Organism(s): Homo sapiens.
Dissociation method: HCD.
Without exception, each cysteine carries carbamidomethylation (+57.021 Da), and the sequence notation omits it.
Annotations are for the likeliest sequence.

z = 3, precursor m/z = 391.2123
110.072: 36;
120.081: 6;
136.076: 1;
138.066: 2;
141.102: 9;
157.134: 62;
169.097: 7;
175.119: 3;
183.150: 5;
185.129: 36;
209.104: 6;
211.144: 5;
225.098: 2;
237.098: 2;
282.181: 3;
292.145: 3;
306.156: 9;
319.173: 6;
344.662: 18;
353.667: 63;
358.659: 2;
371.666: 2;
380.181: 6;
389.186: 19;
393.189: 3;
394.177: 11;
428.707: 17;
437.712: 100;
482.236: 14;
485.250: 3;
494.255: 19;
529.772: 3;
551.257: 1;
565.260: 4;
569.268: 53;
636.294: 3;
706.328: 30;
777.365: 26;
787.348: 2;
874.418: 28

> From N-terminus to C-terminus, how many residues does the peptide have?
11 residues in total.

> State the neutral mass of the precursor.
Taking the proton mass 1.00728 off the m/z and then multiplying by 3 gives 1170.615 Da.

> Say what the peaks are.
y1 +R: 175.119
y3 +SG: 319.173
y4 +Y: 482.236
y5 +S: 569.268
y6 +H: 706.328
y6++: 353.667
y7 +A: 777.365
y7++: 389.186
y8 +P: 874.418
y8++: 437.712
y8+++: 292.145
y9++ +L: 494.255
y10++ +A: 529.772
b2 +LA: 185.129
y5-H2O: 551.257
y6-H2O++: 344.662
y7-H2O++: 380.181
y8-H2O++: 428.707
y9-H2O++: 485.250
a2: 157.134
int PA-CO: 141.102
int PA: 169.097
int LP-CO: 183.150
int AH: 209.104
int LP: 211.144
int HS: 225.098
int ALP: 282.181
int PAH: 306.156
int PAHS: 393.189
imm(H): 110.072
imm(Y): 136.076

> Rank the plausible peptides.
LALPAHSYSGR
Estimated confidence: 0.99
Other possibilities: nothing close